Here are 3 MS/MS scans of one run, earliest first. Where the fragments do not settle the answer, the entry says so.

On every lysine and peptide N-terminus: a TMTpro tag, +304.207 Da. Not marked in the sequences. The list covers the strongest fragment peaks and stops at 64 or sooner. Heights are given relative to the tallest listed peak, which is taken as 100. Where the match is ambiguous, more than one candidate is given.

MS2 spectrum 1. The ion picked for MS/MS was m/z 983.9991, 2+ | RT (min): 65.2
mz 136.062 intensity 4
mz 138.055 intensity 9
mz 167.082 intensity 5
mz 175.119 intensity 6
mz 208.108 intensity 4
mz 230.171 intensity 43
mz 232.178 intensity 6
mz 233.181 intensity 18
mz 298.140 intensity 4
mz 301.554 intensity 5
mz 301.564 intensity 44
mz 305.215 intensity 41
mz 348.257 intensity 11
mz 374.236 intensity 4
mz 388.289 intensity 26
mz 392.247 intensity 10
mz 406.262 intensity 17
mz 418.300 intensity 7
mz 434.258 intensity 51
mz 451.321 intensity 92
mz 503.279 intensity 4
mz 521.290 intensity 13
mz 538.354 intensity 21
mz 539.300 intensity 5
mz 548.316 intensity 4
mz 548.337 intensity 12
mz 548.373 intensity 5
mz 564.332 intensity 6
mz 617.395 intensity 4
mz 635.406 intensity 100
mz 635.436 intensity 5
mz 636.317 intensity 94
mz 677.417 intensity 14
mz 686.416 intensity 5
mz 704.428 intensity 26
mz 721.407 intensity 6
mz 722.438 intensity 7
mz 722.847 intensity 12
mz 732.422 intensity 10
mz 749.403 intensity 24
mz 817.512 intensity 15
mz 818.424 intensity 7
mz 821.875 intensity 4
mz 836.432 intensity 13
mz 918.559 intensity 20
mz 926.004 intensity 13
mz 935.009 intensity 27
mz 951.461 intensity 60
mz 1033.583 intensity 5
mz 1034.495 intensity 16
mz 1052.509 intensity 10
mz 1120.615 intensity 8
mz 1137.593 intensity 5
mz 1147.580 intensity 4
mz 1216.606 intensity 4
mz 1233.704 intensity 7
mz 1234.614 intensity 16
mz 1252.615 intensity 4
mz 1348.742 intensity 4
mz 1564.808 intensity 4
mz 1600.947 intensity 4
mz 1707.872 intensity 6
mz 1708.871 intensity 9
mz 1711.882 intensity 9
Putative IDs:
#1 ESDLSDTLS[+79.9663]PSK - very high
Explained peaks:
mz 136.062 intensity 4 <?>
mz 138.055 intensity 9 <?>
mz 167.082 intensity 5 <?>
mz 175.119 intensity 6 <?>
mz 208.108 intensity 4 <?>
mz 230.171 intensity 43 <?>
mz 232.178 intensity 6 <?>
mz 233.181 intensity 18 <?>
mz 298.140 intensity 4 <?>
mz 301.554 intensity 5 <?>
mz 301.564 intensity 44 <?>
mz 305.215 intensity 41 <intact tag>
mz 348.257 intensity 11 <?>
mz 374.236 intensity 4 <?>
mz 388.289 intensity 26 <?>
mz 392.247 intensity 10 <?>
mz 406.262 intensity 17 <a1>
mz 418.300 intensity 7 <?>
mz 434.258 intensity 51 <b1>
mz 451.321 intensity 92 <y1>
mz 503.279 intensity 4 <b2-H2O>
mz 521.290 intensity 13 <b2>
mz 538.354 intensity 21 <y2>
mz 539.300 intensity 5 <?>
mz 548.316 intensity 4 <?>
mz 548.337 intensity 12 <?>
mz 548.373 intensity 5 <?>
mz 564.332 intensity 6 <?>
mz 617.395 intensity 4 <y3-H2O>
mz 635.406 intensity 100 <y3>
mz 635.436 intensity 5 <?>
mz 636.317 intensity 94 <b3>
mz 677.417 intensity 14 <?>
mz 686.416 intensity 5 <?>
mz 704.428 intensity 26 <y4-H3PO4>
mz 721.407 intensity 6 <a4>
mz 722.438 intensity 7 <?>
mz 722.847 intensity 12 <?>
mz 732.422 intensity 10 <?>
mz 749.403 intensity 24 <b4>
mz 817.512 intensity 15 <y5-H3PO4>
mz 818.424 intensity 7 <b5-H2O>
mz 821.875 intensity 4 <?>
mz 836.432 intensity 13 <b5>
mz 918.559 intensity 20 <y6-H3PO4>
mz 926.004 intensity 13 <?>
mz 935.009 intensity 27 <precursor-H3PO4++>
mz 951.461 intensity 60 <b6>
mz 1033.583 intensity 5 <y7-H3PO4>
mz 1034.495 intensity 16 <b7-H2O>
mz 1052.509 intensity 10 <b7>
mz 1120.615 intensity 8 <y8-H3PO4>
mz 1137.593 intensity 5 <?>
mz 1147.580 intensity 4 <b8-H2O>
mz 1216.606 intensity 4 <?>
mz 1233.704 intensity 7 <y9-H3PO4>
mz 1234.614 intensity 16 <b9-H3PO4>
mz 1252.615 intensity 4 <?>
mz 1348.742 intensity 4 <y10-H3PO4>
mz 1564.808 intensity 4 <?>
mz 1600.947 intensity 4 <?>
mz 1707.872 intensity 6 <?>
mz 1708.871 intensity 9 <?>
mz 1711.882 intensity 9 <?>

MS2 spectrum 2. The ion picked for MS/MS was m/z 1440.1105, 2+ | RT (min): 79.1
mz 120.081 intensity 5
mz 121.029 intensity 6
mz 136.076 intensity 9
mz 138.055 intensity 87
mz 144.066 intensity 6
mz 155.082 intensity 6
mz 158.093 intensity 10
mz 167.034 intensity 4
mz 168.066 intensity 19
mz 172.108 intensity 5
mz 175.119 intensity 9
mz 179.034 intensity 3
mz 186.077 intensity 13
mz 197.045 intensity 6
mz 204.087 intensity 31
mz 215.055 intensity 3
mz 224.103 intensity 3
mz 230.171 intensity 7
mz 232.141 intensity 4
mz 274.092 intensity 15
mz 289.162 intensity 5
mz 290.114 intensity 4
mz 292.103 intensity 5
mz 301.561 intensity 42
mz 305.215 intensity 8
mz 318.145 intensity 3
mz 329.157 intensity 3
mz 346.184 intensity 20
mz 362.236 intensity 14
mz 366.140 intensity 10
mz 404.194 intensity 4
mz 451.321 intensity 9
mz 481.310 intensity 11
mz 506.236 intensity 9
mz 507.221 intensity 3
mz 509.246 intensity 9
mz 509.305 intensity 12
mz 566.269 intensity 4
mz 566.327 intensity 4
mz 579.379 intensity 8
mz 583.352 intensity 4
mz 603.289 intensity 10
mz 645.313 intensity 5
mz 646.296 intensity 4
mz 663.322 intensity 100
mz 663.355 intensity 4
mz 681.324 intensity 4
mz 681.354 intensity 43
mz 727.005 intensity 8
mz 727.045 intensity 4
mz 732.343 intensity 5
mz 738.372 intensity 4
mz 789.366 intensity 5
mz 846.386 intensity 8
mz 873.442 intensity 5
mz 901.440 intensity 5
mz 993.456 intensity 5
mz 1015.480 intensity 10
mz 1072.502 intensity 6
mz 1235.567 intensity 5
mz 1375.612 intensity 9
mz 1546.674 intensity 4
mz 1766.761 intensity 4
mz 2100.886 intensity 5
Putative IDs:
#1 GFGDGYNGYGGGPGGGNFGGS[+79.9663]PGYGGGR - very high
Explained peaks:
mz 120.081 intensity 5 <immonium F>
mz 121.029 intensity 6 <?>
mz 136.076 intensity 9 <immonium Y>
mz 138.055 intensity 87 <?>
mz 144.066 intensity 6 <?>
mz 155.082 intensity 6 <int(GP)>
mz 158.093 intensity 10 <y1-NH3>
mz 167.034 intensity 4 <?>
mz 168.066 intensity 19 <?>
mz 172.108 intensity 5 <?>
mz 175.119 intensity 9 <y1>
mz 179.034 intensity 3 <?>
mz 186.077 intensity 13 <?>
mz 197.045 intensity 6 <?>
mz 204.087 intensity 31 <?>
mz 215.055 intensity 3 <?>
mz 224.103 intensity 3 <?>
mz 230.171 intensity 7 <?>
mz 232.141 intensity 4 <y2>
mz 274.092 intensity 15 <?>
mz 289.162 intensity 5 <y3>
mz 290.114 intensity 4 <?>
mz 292.103 intensity 5 <?>
mz 301.561 intensity 42 <?>
mz 305.215 intensity 8 <intact tag>
mz 318.145 intensity 3 <int(PGY)>
mz 329.157 intensity 3 <y4-NH3>
mz 346.184 intensity 20 <y4>
mz 362.236 intensity 14 <b1>
mz 366.140 intensity 10 <?>
mz 404.194 intensity 4 <?>
mz 451.321 intensity 9 <?>
mz 481.310 intensity 11 <a2>
mz 506.236 intensity 9 <?>
mz 507.221 intensity 3 <?>
mz 509.246 intensity 9 <y5>
mz 509.305 intensity 12 <b2>
mz 566.269 intensity 4 <y6>
mz 566.327 intensity 4 <b3>
mz 579.379 intensity 8 <?>
mz 583.352 intensity 4 <?>
mz 603.289 intensity 10 <?>
mz 645.313 intensity 5 <?>
mz 646.296 intensity 4 <y7-NH3>
mz 663.322 intensity 100 <y7>
mz 663.355 intensity 4 <?>
mz 681.324 intensity 4 <?>
mz 681.354 intensity 43 <b4>
mz 727.005 intensity 8 <?>
mz 727.045 intensity 4 <?>
mz 732.343 intensity 5 <y8-H3PO4>
mz 738.372 intensity 4 <b5>
mz 789.366 intensity 5 <y9-H3PO4>
mz 846.386 intensity 8 <y10-H3PO4>
mz 873.442 intensity 5 <a6>
mz 901.440 intensity 5 <b6>
mz 993.456 intensity 5 <y11-H3PO4>
mz 1015.480 intensity 10 <b7>
mz 1072.502 intensity 6 <b8>
mz 1235.567 intensity 5 <b9>
mz 1375.612 intensity 9 <y16-H3PO4>
mz 1546.674 intensity 4 <y19-H3PO4>
mz 1766.761 intensity 4 <y21-H3PO4>
mz 2100.886 intensity 5 <y24-H3PO4>

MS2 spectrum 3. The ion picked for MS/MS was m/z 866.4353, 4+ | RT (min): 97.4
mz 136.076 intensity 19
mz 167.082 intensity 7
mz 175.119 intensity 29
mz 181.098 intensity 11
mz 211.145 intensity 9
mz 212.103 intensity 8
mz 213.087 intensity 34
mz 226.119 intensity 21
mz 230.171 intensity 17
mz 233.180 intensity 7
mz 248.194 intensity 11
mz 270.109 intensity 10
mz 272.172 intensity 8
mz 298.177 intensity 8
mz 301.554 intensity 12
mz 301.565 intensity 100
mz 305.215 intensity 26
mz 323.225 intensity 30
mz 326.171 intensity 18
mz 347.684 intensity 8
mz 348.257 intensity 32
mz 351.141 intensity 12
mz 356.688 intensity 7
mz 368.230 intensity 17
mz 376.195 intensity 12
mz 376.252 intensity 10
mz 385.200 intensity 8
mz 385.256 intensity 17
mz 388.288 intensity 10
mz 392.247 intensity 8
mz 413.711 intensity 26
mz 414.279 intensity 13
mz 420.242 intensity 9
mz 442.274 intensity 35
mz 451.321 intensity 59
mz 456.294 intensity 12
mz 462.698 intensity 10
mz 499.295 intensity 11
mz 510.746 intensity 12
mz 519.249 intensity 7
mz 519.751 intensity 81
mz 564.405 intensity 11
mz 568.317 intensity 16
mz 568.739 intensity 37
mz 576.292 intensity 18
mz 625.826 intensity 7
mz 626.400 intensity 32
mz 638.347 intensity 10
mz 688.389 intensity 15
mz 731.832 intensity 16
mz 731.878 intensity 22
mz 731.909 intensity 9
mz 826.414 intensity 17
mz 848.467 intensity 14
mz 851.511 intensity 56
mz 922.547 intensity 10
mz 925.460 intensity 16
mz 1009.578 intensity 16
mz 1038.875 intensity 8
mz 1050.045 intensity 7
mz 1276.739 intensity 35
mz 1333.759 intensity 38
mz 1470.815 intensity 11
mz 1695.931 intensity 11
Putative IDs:
#1 HGS[+79.9663]GSGGPDLVQYQPQHGPGLSAPQGLAPLR - low
#2 HGSGS[+79.9663]GGPDLVQYQPQHGPGLSAPQGLAPLR - low
The site of the modification is ambiguous.
Explained peaks under the best match:
mz 136.076 intensity 19 <immonium Y>
mz 167.082 intensity 7 <?>
mz 175.119 intensity 29 <y1>
mz 181.098 intensity 11 <?>
mz 211.145 intensity 9 <int(PL)>
mz 212.103 intensity 8 <int(GGP)>
mz 213.087 intensity 34 <int(PD)>
mz 226.119 intensity 21 <int(QP)>
mz 230.171 intensity 17 <?>
mz 233.180 intensity 7 <?>
mz 248.194 intensity 11 <?>
mz 270.109 intensity 10 <int(GPD)>
mz 272.172 intensity 8 <?>
mz 298.177 intensity 8 <?>
mz 301.554 intensity 12 <?>
mz 301.565 intensity 100 <?>
mz 305.215 intensity 26 <intact tag>
mz 323.225 intensity 30 <?>
mz 326.171 intensity 18 <int(PDL)>
mz 347.684 intensity 8 <?>
mz 348.257 intensity 32 <?>
mz 351.141 intensity 12 <?>
mz 356.688 intensity 7 <b5-H3PO4++>
mz 368.230 intensity 17 <y3-NH3>
mz 376.195 intensity 12 <?>
mz 376.252 intensity 10 <?>
mz 385.200 intensity 8 <b6-H3PO4++>
mz 385.256 intensity 17 <y3>
mz 388.288 intensity 10 <?>
mz 392.247 intensity 8 <?>
mz 413.711 intensity 26 <b7-H3PO4++>
mz 414.279 intensity 13 <a1>
mz 420.242 intensity 9 <?>
mz 442.274 intensity 35 <b1>
mz 451.321 intensity 59 <?>
mz 456.294 intensity 12 <y4>
mz 462.698 intensity 10 <b7++>
mz 499.295 intensity 11 <b2>
mz 510.746 intensity 12 <?>
mz 519.249 intensity 7 <?>
mz 519.751 intensity 81 <b9-H3PO4++>
mz 564.405 intensity 11 <?>
mz 568.317 intensity 16 <b3-H3PO4>
mz 568.739 intensity 37 <b9++>
mz 576.292 intensity 18 <b10-H3PO4++>
mz 625.826 intensity 7 <b11-H3PO4++>
mz 626.400 intensity 32 <y6>
mz 638.347 intensity 10 <?>
mz 688.389 intensity 15 <?>
mz 731.832 intensity 16 <?>
mz 731.878 intensity 22 <?>
mz 731.909 intensity 9 <?>
mz 826.414 intensity 17 <b7-H3PO4>
mz 848.467 intensity 14 <y17++>
mz 851.511 intensity 56 <y8>
mz 922.547 intensity 10 <y9>
mz 925.460 intensity 16 <?>
mz 1009.578 intensity 16 <y10>
mz 1038.875 intensity 8 <?>
mz 1050.045 intensity 7 <?>
mz 1276.739 intensity 35 <y13>
mz 1333.759 intensity 38 <y14>
mz 1470.815 intensity 11 <y15>
mz 1695.931 intensity 11 <y17>

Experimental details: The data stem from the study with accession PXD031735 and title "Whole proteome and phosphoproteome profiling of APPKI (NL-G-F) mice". organism=Mus musculus. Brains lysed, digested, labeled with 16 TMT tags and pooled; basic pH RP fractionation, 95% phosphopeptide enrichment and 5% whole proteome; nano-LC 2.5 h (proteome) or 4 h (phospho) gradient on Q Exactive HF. Experimental condition: material: brain. The proteins were cleaved with trypsin. Fragmentation: HCD; instrument: Q Exactive HF.